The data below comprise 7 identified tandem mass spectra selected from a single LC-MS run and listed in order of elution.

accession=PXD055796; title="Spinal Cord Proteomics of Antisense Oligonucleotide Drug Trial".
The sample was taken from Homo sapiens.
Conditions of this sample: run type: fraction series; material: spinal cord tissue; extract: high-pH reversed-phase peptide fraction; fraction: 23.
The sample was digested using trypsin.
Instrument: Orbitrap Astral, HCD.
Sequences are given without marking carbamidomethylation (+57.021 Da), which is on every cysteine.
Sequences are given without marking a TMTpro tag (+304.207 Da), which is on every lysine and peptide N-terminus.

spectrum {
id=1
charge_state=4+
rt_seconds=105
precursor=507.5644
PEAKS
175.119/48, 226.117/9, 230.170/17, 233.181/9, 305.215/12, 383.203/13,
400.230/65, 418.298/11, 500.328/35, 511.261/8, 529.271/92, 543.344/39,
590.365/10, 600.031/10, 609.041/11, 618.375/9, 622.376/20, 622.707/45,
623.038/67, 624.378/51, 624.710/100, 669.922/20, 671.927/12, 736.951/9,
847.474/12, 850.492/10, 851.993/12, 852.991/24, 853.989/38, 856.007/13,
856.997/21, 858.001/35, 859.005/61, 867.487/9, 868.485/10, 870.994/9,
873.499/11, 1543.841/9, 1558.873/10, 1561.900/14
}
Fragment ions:
mz,ion
529.271,y(4)+
400.230,y(3)+
175.119,y(1)+
543.344,b(6)+++
500.328,b(5)+++
383.203,y(3)-NH3+
305.215,tag ion
418.298,b(1)+
618.375,b(8)+++
511.261,y(4)-H2O+
Top candidate: LKTKDEPQR
Certainty: 95%

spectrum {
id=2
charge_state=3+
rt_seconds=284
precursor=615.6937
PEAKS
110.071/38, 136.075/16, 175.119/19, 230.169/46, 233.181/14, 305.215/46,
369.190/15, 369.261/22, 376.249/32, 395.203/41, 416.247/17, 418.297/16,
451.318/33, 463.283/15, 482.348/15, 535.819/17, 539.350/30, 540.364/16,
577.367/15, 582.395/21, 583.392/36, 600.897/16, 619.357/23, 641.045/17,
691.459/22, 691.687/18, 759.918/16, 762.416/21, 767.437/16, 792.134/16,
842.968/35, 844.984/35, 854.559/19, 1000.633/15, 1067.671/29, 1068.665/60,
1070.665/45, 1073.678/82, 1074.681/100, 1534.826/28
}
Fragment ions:
mz,ion
305.215,tag ion
395.203,y(3)+
369.261,b(1)++
175.119,y(1)+
136.075,immonium Y
482.348,b(3)++
Top candidate: KLLVGSEDYGR
Certainty: 90%

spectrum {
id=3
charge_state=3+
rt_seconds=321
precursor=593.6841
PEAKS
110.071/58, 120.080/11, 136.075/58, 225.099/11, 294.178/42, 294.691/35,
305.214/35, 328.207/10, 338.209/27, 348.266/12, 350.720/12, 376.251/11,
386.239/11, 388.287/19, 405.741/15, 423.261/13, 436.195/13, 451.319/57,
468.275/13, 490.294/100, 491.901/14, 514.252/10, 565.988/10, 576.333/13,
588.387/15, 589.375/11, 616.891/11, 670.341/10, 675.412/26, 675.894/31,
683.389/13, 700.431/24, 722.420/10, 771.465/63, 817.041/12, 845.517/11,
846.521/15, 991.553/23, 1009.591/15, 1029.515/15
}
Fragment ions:
mz,ion
490.294,b(2)+
771.465,b(5)+
110.071,immonium H
136.075,immonium Y
451.319,y(1)+
305.214,tag ion
294.691,y(2)++
338.209,y(3)++
675.412,y(3)+
700.431,b(4)+
991.553,b(7)+
423.261,y(5)++
376.251,b(1)+
845.517,y(5)+
225.099,internal-SH
386.239,y(4)-NH3++
Top candidate: ANPLAYGISHK
Certainty: 99%

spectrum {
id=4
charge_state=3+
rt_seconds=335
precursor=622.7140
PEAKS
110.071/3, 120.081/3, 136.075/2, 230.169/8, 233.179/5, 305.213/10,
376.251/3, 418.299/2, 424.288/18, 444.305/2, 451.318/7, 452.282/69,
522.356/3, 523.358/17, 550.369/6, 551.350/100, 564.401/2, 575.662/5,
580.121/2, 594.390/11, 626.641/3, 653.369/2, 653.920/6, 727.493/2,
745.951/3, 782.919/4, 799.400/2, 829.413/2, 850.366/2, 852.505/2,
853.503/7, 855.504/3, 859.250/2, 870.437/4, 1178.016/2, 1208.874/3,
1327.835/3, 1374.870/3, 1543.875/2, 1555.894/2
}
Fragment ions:
mz,ion
305.213,tag ion
451.318,y(1)+
870.437,b(5)+
376.251,b(1)+
1327.835,y(6)+
745.951,y(7)++
799.400,b(4)+
136.075,immonium Y
Top candidate: AYEMALKK
Certainty: 90%

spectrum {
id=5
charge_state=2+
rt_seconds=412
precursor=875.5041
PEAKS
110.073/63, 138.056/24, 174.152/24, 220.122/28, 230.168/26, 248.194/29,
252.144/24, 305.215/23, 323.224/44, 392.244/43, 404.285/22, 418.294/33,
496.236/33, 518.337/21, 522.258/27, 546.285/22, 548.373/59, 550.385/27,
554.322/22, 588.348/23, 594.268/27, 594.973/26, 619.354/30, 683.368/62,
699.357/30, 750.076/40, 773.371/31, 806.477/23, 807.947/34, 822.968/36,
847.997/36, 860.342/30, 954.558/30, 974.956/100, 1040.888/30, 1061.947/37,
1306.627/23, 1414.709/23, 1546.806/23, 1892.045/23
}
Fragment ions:
mz,ion
683.368,b(4)+
548.373,y(2)+
954.558,y(6)+
305.215,tag ion
554.322,a(3)+
Top candidate: GGYTLVSGYPK
Certainty: 90%

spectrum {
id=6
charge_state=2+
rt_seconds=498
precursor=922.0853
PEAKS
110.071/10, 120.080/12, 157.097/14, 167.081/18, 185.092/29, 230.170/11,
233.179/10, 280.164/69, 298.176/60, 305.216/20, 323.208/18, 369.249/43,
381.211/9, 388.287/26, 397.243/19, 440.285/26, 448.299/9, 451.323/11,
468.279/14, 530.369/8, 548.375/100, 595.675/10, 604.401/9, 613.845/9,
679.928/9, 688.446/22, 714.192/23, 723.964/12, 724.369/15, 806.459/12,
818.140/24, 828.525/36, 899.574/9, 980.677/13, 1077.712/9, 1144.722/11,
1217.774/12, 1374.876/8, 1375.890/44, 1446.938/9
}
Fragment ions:
mz,ion
548.375,y(2)+
305.216,tag ion
980.677,y(3)+
451.323,y(1)+
604.401,y(5)++
1077.712,y(4)-NH3+
Top candidate: MSLLNKPK
Certainty: 98%

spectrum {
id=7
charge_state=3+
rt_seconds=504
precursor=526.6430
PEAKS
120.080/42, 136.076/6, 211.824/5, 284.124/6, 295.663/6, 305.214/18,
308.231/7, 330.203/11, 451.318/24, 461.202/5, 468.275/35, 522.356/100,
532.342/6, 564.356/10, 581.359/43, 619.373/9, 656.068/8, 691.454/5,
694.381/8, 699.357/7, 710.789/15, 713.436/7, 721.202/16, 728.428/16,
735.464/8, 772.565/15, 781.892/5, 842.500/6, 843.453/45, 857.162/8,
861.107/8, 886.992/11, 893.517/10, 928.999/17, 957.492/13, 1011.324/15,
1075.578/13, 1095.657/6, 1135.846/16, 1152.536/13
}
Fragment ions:
mz,ion
522.356,y(2)+
843.453,b(4)+
581.359,b(2)+
120.080,immonium F
468.275,b(1)+
451.318,y(1)+
305.214,tag ion
728.428,b(3)+
957.492,b(5)+
735.464,y(4)+
136.076,immonium Y
Top candidate: YIFDNVAK
Certainty: 99%